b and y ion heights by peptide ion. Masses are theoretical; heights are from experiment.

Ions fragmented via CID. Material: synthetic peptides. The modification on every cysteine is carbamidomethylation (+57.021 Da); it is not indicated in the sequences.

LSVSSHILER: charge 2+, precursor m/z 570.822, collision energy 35
470.7642(10000) (y8^2+); 841.4526(9712) (y7); 514.2802(9219) (y9^2+); 754.4206(5132) (y6); 667.3886(4497) (y5); 530.3297(3484) (y4)
421.2299(3450) (y7^2+); 417.2456(3318) (y3); 940.5211(2505) (y8); 724.3988(1586) (b7); 966.5255(1401) (b9); 334.1979(1288) (y5^2+)
377.7140(1029) (y6^2+); 611.3148(974) (b6); 304.1616(963) (y2); 175.1190(778) (y1); 837.4828(771) (b8); 201.1234(608) (b2)
1027.5531(548) (y9); 474.2558(431) (b5); 387.2238(430) (b4); 306.1610(200) (b6^2+); 483.7664(188) (b9^2+); 300.1918(147) (b3)
419.2451(136) (b8^2+)

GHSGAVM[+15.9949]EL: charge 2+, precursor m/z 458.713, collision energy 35
393.1660(10000) (b8^2+); 656.2820(8467) (b7); 785.3246(5874) (b8); 509.2467(4668) (b6); 408.1799(4016) (y3); 261.1445(2240) (y2)
328.6447(1470) (b7^2+); 410.1783(1099) (b5); 507.2483(662) (y4); 722.3389(455) (y7); 195.0876(349) (b2); 132.1019(344) (y1)
282.1197(111) (b3); 339.1411(76) (b4); 578.2854(74) (y5); 635.3069(66) (y6); 430.2025(14) (y8^2+); 255.1270(8) (b6^2+)

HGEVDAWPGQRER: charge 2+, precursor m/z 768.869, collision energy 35
999.5119(10000) (y8); 538.2256(7856) (b5); 500.2596(3013) (y8^2+); 742.3954(2440) (y6); 607.3073(2344) (y10^2+); 795.3420(2051) (b7)
1362.6185(1415) (b12); 609.2627(1274) (b6); 539.2410(1161) (b10^2+); 671.8286(1031) (y11^2+); 700.3393(1019) (y12^2+); 423.1987(744) (b4)
324.1302(730) (b3); 928.4748(584) (y7); 371.7014(446) (y6^2+); 557.7731(423) (y9^2+); 681.8129(397) (b12^2+); 1114.5388(381) (y9)
464.7410(320) (y7^2+); 460.2627(272) (y3); 304.1616(266) (y2); 645.3427(266) (y5); 1213.6073(264) (y10); 1233.5759(202) (b11)
617.2916(172) (b11^2+); 588.3212(153) (y4); 1077.4749(118) (b10); 475.2118(84) (b9^2+); 892.3948(70) (b8); 949.4163(58) (b9)
398.1747(46) (b7^2+); 1399.6713(37) (y12); 305.1350(20) (b6^2+)

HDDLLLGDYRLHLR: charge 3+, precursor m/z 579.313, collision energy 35
429.2589(10000) (y6^2+); 799.9361(3538) (y13^2+); 879.4207(2571) (b8); 742.4226(2483) (y12^2+); 684.9092(1036) (y11^2+); 628.3671(573) (y10^2+)
571.8251(496) (y9^2+); 253.0931(479) (b2); 707.3723(369) (b6); 515.2831(364) (y8^2+); 594.2882(344) (b5); 481.2041(275) (b4)
368.1201(274) (b3); 781.4097(239) (b13^2+); 538.3460(227) (y4); 175.1190(202) (y1); 724.8677(154) (b12^2+); 425.2619(149) (y3)
486.7723(137) (y7^2+); 857.5104(117) (y6); 521.7457(107) (b9^2+); 764.3937(92) (b7); 599.7962(85) (b10^2+); 288.2030(77) (y2)
656.3383(72) (b11^2+); 694.4471(66) (y5); 1311.6692(41) (b11); 1029.5588(35) (y8); 440.2140(35) (b8^2+); 269.6766(28) (y4^2+)
382.7005(24) (b7^2+); 972.5374(18) (y7); 354.1898(17) (b6^2+); 241.1057(7) (b4^2+); 213.1346(7) (y3^2+); 1042.4840(6) (b9)
1255.7269(2) (y10); 1198.5851(2) (b10)

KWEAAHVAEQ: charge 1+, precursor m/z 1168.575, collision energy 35
1022.5054(10000) (b9); 822.4257(9331) (b7); 893.4628(3740) (b8); 723.3573(2069) (b6); 1040.4796(1819) (y9); 583.2834(1276) (y5)
725.3577(777) (y7); 854.4003(491) (y8); 654.3206(465) (y6); 586.2984(348) (b5); 515.2612(79) (b4); 446.2245(75) (y4)
444.2242(56) (b3); 347.1561(9) (y3)

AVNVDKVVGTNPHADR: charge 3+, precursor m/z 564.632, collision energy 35
761.3920(10000) (y14^2+); 654.8364(4763) (y12^2+); 595.2947(4302) (y5); 597.3229(2485) (y11^2+); 597.8275(2485) (b12^2+); 704.3706(2443) (y13^2+)
298.1510(2306) (y5^2+); 533.2755(2147) (y10^2+); 549.3011(1824) (b11^2+); 498.2419(1725) (y4); 759.3890(1597) (b15^2+); 361.1830(1451) (y3)
434.2070(1388) (y8^2+); 867.4067(1351) (y8); 709.3376(1315) (y6); 483.7412(1093) (y9^2+); 285.1557(1056) (b3); 499.2511(1031) (b5)
726.4145(1003) (b7); 966.4752(920) (y9); 384.2242(878) (b4); 249.6246(841) (y4^2+); 825.4828(768) (b8); 1097.5950(652) (b11)
666.3569(618) (b13^2+); 492.2797(511) (b10^2+); 983.5520(511) (b10); 627.3461(493) (b6); 175.1190(411) (y1); 355.1725(393) (y6^2+)
171.1128(366) (b2); 810.3853(346) (y7); 810.9263(346) (y15^2+); 405.6963(277) (y7^2+); 882.5043(273) (b9); 1065.5436(210) (y10)
290.1459(201) (y2); 314.1767(163) (b6^2+); 413.2451(151) (b8^2+); 181.0951(54) (y3^2+); 1308.6655(36) (y12); 1331.7067(9) (b13)
1194.6477(7) (b12); 1193.6385(6) (y11)

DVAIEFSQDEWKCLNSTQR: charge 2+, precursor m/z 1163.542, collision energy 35
878.4149(10000) (y7); 1106.0286(7607) (y18^2+); 1321.6317(7310) (y10); 1006.5098(6133) (y8); 1192.5891(5889) (y9); 899.9125(4727) (y14^2+)
1056.4944(4722) (y17^2+); 1436.6587(3987) (y11); 1020.9758(3552) (y16^2+); 1651.7493(3462) (y13); 964.4338(2683) (y15^2+); 718.3842(2544) (y6)
1798.8177(1996) (y14); 605.3002(1964) (y5); 1134.4950(1907) (b10); 1564.7173(1649) (y12); 826.3783(1515) (y13^2+); 1320.5742(1370) (b11)
1927.8604(1304) (y15); 675.3348(1014) (b6); 491.2572(991) (y4); 1608.6998(969) (b13); 861.3956(947) (b14^2+); 1005.4524(880) (b9)
1721.7839(880) (b14); 1835.8269(803) (b15); 762.3668(755) (b7); 890.4254(713) (b8); 1012.4569(541) (b17^2+); 528.2664(540) (b5)
399.2238(257) (b4); 404.2252(244) (y3); 1922.8589(235) (b16); 661.3195(204) (y10^2+); 1448.6692(188) (b12); 1076.4862(174) (b18^2+)
961.9331(150) (b16^2+); 918.4171(141) (b15^2+); 782.8622(101) (y12^2+)